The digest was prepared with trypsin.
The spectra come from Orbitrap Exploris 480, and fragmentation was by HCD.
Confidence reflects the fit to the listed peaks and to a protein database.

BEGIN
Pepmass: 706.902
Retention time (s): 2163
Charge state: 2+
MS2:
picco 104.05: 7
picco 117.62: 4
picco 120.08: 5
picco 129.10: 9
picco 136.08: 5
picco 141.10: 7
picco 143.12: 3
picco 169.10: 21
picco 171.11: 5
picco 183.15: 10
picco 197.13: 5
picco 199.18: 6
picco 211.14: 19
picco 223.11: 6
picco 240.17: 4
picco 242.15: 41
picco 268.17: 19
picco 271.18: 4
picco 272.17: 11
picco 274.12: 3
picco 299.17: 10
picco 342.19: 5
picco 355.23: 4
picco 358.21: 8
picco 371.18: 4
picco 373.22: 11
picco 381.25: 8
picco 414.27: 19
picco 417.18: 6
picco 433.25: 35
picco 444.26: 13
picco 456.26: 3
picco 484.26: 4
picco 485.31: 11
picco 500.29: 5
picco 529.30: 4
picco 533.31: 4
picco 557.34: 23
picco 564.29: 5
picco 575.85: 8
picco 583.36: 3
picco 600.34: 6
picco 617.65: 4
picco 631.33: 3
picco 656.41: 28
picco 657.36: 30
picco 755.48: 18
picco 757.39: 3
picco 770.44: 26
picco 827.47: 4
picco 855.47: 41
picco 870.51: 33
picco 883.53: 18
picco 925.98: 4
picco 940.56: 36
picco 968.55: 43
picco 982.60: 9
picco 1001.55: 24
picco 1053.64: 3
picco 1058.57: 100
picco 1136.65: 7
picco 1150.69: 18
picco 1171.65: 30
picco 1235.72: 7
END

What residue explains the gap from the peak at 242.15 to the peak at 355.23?
The spacing comes out at 113.08. That corresponds to leucine or isoleucine (L/I), residue mass 113.08.

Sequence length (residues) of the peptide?
Peptide length = 14 residues.

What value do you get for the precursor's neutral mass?
M = (m/z − 1.00728) × 2 = 1411.789 Da.

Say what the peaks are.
[(272.17, "y2+ +PR"), (373.22, "y3+ +T"), (444.26, "y4+ +A"), (557.34, "y5+ +I"), (656.41, "y6+ +V"), (755.48, "y7+ +V"), (870.51, "y8+ +D"), (1001.55, "y9+ +M"), (1058.57, "y10+ +G"), (1171.65, "y11+ +L"), (242.15, "b3+ +GAI"), (355.23, "b4+ +L"), (757.39, "b8+"), (417.18, "int LGMD"), (104.05, "Imm-M")]

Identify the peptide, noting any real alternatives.
#1 GAILGMDVVIATPR (almost certain, 99%)

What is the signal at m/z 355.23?
m/z 355.23 is labelled b4+, which refers to the first 4 residues (GAIL), charge 1+.

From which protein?
Ornithine carbamoyltransferase (argF, Q6LZS1, Methanococcus maripaludis), residues 165 to 178.

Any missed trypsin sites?
There are none.